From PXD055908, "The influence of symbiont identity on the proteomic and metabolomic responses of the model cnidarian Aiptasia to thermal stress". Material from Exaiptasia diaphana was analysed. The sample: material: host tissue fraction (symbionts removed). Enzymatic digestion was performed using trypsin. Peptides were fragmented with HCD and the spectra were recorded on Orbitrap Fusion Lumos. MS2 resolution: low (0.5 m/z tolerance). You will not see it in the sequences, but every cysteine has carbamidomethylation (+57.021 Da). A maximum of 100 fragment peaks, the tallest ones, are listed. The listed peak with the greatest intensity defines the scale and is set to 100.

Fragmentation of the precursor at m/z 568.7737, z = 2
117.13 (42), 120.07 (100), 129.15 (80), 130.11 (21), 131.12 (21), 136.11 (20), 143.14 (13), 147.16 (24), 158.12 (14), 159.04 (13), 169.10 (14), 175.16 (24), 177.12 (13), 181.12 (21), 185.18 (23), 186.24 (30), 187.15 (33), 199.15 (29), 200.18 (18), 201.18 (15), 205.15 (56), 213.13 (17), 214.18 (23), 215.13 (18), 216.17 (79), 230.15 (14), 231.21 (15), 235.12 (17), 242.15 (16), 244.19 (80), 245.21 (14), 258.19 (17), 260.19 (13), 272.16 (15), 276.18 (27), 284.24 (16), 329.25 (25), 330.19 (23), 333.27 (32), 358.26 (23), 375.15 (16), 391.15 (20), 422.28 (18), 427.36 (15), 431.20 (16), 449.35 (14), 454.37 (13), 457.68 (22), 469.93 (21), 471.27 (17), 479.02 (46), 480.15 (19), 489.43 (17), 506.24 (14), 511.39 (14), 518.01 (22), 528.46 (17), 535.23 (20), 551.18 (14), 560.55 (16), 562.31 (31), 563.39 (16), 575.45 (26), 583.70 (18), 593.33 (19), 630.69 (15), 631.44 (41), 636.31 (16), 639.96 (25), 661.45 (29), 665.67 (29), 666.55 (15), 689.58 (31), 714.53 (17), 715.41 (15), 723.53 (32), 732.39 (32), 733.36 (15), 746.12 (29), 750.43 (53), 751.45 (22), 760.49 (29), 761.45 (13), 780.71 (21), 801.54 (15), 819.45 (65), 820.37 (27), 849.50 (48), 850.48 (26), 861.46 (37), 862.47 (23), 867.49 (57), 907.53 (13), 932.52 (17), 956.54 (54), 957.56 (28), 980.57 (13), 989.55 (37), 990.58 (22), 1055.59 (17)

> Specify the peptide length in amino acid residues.
10 residues.

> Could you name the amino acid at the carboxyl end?
Lysine, i.e. K.

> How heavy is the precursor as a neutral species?
That works out to 1135.533 Da: (m/z − 1.00728) × 2.

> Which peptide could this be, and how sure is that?
FGATECLNPK - 99%

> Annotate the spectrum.
m/z 147.16: y1
m/z 244.19: y2
m/z 358.26: y3
m/z 471.27: y4
m/z 631.44: y5
m/z 760.49: y6
m/z 861.46: y7
m/z 932.52: y8
m/z 989.55: y9
m/z 205.15: b2
m/z 276.18: b3
m/z 506.24: b5
m/z 129.15: y1-H2O
m/z 187.15: b2-H2O
m/z 258.19: b3-H2O
m/z 177.12: a2
m/z 761.45: y6 13C
m/z 862.47: y7 13C
m/z 990.58: y9 13C

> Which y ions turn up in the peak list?
y1, y2, y3, y4, y5, y6, y7, y8 and y9.